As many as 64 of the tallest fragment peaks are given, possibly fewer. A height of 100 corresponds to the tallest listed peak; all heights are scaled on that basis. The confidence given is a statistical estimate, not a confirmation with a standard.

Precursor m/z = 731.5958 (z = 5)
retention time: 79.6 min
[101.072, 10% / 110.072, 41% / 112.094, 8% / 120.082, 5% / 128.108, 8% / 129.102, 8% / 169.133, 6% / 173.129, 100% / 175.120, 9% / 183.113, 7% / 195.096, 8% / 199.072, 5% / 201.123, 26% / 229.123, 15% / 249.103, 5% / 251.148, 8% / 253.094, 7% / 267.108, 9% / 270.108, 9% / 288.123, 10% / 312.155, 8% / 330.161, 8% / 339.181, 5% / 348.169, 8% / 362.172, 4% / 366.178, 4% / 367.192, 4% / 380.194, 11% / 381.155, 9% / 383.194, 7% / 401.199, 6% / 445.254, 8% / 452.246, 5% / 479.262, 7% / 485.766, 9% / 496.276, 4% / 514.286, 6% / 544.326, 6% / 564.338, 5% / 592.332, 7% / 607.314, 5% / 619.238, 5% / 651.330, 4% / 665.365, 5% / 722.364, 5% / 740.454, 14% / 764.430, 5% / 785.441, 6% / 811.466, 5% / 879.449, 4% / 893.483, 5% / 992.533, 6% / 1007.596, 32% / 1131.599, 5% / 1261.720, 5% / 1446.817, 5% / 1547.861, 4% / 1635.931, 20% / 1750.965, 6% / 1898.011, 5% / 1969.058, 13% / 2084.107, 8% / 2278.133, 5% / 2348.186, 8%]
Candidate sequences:
1) TVLDTALLHEVIAGHDAFDATSVNRPVAPVVQAAR (prob. 90%)
Mods: none; Formula: C161H261N47O50; Theoretical neutral mass: 3652.9325 Da; Precursor mass error: +2.8 ppm; Bond coverage: 13 of 34; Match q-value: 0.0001; Protein: Glutamyl-tRNA(Gln) amidotransferase subunit A (gatA, Q8NR17); Protein positions: 231-265; Observed mass: 3652.943 Da; Order taken from the database: T1-V2, L3-H15, A20-S22, V23-R25, P26-V27, P29-V30, Q32-A34
What each peak is:
| m/z | ion |
|---|---|
| 173.129 | a2 |
| 110.072 | imm. H |
| 1007.596 | y10 |
| 201.123 | b2 |
| 1635.931 | y16 |
| 740.454 | y7 |
| 1969.058 | y19 |
| 380.194 | internal LHE |
| 101.072 | imm. Q |
| 267.108 | internal HE |
| 175.120 | y1 |
| 381.155 | internal AGHD |
| 348.169 | internal HEV-H2O |
| 2084.107 | y20 |
| 251.148 | internal LH |
| 445.254 | y4 |
| 253.094 | internal HD |
| 479.262 | internal LHEV |
| 183.113 | b2-H2O |
| 544.326 | y5 |
| 1750.965 | y17 |
| 1898.011 | y18 |
| 120.082 | imm. F |
| 2278.133 | b22 |
| 1446.817 | y14-NH3 |
| 811.466 | y8 |
| 366.178 | internal HEV |
| 1547.861 | y15-NH3 |

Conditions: The sample comes from Corynebacterium glutamicum ATCC 13032. Sample conditions: strain: ATCC 13032; genotype: wild type; material: cells; medium: glucose minimal medium; time: late exponential phase; treatment: regular iron; dose: 36 µM iron. The peptides result from digestion with trypsin. Which instrument? TripleTOF 6600.